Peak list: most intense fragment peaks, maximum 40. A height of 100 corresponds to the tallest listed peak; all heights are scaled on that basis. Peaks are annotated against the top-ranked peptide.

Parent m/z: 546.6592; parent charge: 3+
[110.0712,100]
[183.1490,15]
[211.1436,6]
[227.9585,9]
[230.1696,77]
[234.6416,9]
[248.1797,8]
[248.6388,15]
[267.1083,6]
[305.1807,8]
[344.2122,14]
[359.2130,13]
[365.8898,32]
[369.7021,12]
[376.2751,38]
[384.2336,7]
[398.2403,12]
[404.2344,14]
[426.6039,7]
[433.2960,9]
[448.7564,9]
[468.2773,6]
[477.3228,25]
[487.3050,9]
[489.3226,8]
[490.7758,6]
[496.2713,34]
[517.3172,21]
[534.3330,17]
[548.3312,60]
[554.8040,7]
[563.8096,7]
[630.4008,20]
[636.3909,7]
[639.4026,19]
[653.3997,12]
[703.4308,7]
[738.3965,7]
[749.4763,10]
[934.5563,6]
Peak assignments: 110.07: Imm-H, 230.17: cleaved tag, 548.33: b5++, 496.27: b2+, 248.64: b2++, 359.21: b1+, 653.40: b7++, 369.70: b4++, 305.18: b3++, 738.40: b4+, 468.28: a2+
Candidates:
1. [TMT6plex]-EHLEK[TMT6plex]PIQVS (confidence 98%)
PTMs: a TMT 6/10/11-plex tag on the N-terminus and a TMT 6/10/11-plex tag on K5 | Precursor neutral mass: 1636.956 Da | Peptide ends: one end was not made by the enzyme

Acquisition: Sample: Drosophila melanogaster. Sample details: material: embryos; time: 18-24 h after egg laying; extract: anti-HA immunoprecipitation; mixed conditions: BRWD3-HA IP and Oregon-R control IP, 3 replicates each. Proteolysis: trypsin. Spectra were acquired by HCD fragmentation; the instrument was Orbitrap Fusion.